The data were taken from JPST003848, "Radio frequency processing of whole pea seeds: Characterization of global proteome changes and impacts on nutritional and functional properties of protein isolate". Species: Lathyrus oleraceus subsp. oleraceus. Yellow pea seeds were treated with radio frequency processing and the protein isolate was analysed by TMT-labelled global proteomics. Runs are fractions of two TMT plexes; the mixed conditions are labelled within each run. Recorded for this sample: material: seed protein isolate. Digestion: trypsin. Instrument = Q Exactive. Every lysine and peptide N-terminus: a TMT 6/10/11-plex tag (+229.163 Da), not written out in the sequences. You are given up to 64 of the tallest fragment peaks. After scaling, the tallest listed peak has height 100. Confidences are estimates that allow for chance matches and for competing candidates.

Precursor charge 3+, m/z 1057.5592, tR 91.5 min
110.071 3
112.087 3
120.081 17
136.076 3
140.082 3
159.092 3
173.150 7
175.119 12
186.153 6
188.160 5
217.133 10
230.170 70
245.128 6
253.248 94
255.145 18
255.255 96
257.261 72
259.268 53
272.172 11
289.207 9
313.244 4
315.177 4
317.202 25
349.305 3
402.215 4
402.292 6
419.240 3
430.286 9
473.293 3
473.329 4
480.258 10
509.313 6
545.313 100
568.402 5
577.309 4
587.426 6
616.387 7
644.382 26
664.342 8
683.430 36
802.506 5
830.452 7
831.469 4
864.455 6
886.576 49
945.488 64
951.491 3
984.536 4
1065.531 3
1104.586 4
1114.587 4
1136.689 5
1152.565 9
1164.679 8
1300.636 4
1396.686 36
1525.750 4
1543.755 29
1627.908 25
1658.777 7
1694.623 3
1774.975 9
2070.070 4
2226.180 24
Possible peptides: {"SLDVWDPLKDFPFSNSSLSASFPR": "very strong"}
Modifications: only the fixed ones
Elemental formula: C141[13C]8H222N32[15N]2O42
Monoisotopic mass: 3169.6490 Da
Share of listed intensity explained: 55%
Bonds covered: 17 of 23
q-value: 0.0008
Observed mass: 3169.656 Da
Specificity: one end was not made by the enzyme
Order taken from the database: W5-D6, P7-K9, P12-F13, S17-L18, A20-S21
Peak labels: immonium R-17 at 112.087; immonium F at 120.081; immonium W at 159.092; y1 at 175.119; whole tag at 230.170; y4-17^2+ at 245.128; y2-17 at 255.145; y2 at 272.172; a1 at 289.207; b1 at 317.202; y3-17 at 402.215; a2 at 402.292; y3 at 419.240; b2 at 430.286; int(KD) at 473.293; b3 at 545.313; int(PLK) at 568.402; y5 at 577.309; a4 at 616.387; b4 at 644.382; y6 at 664.342; int(DPLK) at 683.430; y8 at 864.455; b6 at 945.488; y9 at 951.491; y10 at 1065.531; y18-18^2+ at 1104.586; y11 at 1152.565; y13 at 1396.686; y14-18 at 1525.750; y14 at 1543.755; b10 at 1627.908; y15 at 1658.777; b11 at 1774.975; y18 at 2226.180